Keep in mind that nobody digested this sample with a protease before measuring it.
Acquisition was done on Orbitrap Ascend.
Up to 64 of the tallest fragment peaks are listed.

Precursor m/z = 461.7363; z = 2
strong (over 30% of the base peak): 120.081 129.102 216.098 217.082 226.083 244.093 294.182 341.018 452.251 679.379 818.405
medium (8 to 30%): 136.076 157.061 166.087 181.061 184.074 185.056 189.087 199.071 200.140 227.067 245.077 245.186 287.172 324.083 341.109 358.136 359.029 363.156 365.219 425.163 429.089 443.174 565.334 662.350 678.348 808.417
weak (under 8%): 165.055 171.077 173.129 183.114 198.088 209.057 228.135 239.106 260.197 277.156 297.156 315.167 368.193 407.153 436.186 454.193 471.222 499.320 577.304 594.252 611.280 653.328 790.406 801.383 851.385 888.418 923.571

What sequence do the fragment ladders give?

Precursor record: m/z 461.7363 | charge 2+ | neutral mass 921.458 Da.

The y series goes from the C-terminus, and its starting value is water plus a proton (19.018):
y1 166.087: +147.069 = F
y2 294.182: +128.095 = K
y3 365.219: +71.037 = A
y4 452.251: +87.032 = S
y5 565.334: +113.083 = L/I
y6 679.379: +114.045 = N
y7 808.417: +129.038 = E
Last y ion to whole peptide (MH+): 114.05 = N

Beginning at a proton (1.007), read the b ions from the N-terminus:
b2 244.093: +243.086 = a gap that may be D + Q, or E + N, or G + W (this step gives no order)
b3 358.136: +114.043 = N
b4 471.222: +113.086 = L/I

NENLSAKF matches; calculated mass 921.456 Da. Telling L from I takes more than these masses.

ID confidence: 0.99
Matched peaks: 166.087 = y1+, 294.182 = y2+, 365.219 = y3+, 452.251 = y4+, 565.334 = y5+, 679.379 = y6+, 808.417 = y7+, 244.093 = b2+, 358.136 = b3+, 471.222 = b4+, 277.156 = y2-NH3+, 662.350 = y6-NH3+, 790.406 = y7-H2O+, 226.083 = b2-H2O+, 227.067 = b2-NH3+, 341.109 = b3-NH3+, 454.193 = b4-NH3+, 611.280 = b6-H2O+, 216.098 = a2+, 200.140 = internal AK, 228.135 = internal NL, 287.172 = internal SAK, 297.156 = internal NLS-H2O, 315.167 = internal NLS, 120.081 = immonium F